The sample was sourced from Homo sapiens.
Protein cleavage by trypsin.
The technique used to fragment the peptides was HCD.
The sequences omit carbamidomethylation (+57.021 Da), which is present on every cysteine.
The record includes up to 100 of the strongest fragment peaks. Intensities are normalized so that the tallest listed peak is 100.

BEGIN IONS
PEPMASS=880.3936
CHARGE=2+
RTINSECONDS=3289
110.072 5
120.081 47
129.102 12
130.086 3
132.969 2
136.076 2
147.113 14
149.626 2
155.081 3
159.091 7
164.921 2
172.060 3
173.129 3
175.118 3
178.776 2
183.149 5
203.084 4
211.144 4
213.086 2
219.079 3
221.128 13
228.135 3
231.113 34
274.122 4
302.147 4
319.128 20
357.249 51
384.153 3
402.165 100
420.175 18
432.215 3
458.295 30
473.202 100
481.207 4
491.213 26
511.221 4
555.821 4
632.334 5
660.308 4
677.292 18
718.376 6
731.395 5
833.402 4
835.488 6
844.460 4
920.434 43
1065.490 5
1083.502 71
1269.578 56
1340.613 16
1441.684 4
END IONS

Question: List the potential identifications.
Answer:
1) (+42.01)-EFTAWYSDMETPLK - very high, 99%

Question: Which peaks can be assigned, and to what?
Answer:
147.113 → y1
357.249 → y3
458.295 → y4
718.376 → y6
833.402 → y7
920.434 → y8
1083.502 → y9
1269.578 → y10
1340.613 → y11
172.060 → b1
319.128 → b2
420.175 → b3
491.213 → b4
677.292 → b5
129.102 → y1-H2O
130.086 → y1-NH3
1065.490 → y9-H2O
402.165 → b3-H2O
473.202 → b4-H2O
183.149 → internal-PL-CO
211.144 → internal-PL
120.081 → imm(F)
136.076 → imm(Y)
159.091 → imm(W)

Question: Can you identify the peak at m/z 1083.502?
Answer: That's y9 at m/z 1083.502, in other words the last 9 residues (YSDMETPLK), charge 1+.

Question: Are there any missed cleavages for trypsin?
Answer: There are none.

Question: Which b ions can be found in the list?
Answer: b1, b2, b3, b4 and b5.